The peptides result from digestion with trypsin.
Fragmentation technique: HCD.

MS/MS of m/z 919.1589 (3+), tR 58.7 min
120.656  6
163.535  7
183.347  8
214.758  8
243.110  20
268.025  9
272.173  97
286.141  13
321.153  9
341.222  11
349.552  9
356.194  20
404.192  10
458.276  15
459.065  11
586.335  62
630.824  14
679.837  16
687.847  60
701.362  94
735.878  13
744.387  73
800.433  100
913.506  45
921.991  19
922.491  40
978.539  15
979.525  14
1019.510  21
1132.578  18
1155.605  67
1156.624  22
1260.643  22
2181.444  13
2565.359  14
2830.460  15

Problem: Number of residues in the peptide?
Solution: Peptide length = 25 residues.

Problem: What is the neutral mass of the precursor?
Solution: The calculation (m/z − 1.00728) × 3 returns 2754.455 Da.

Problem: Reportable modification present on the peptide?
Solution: None to report.

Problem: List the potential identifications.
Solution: DGLNSPNHAIIQNLINQLVDQSVPR (near certain, 99%)

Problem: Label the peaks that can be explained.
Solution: {"272.173": "y(2)", "458.276": "y(4)", "586.335": "y(5)", "701.362": "y(6)", "800.433": "y(7)", "913.506": "y(8)", "1155.605": "y(10)", "286.141": "b(3)", "1019.510": "b(10)", "1132.578": "b(11)", "1260.643": "b(12)", "630.824": "b(12)^2", "687.847": "b(13)^2", "744.387": "b(14)^2", "921.991": "b(17)^2", "978.539": "b(18)^2", "735.878": "b(14)-17^2", "243.110": "int. QN", "341.222": "int. NLI", "356.194": "int. IQN", "922.491": "b(17)^2+i"}

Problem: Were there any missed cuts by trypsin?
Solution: Missed sites: 0.

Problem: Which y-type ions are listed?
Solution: y2, y4, y5, y6, y7, y8 and y10.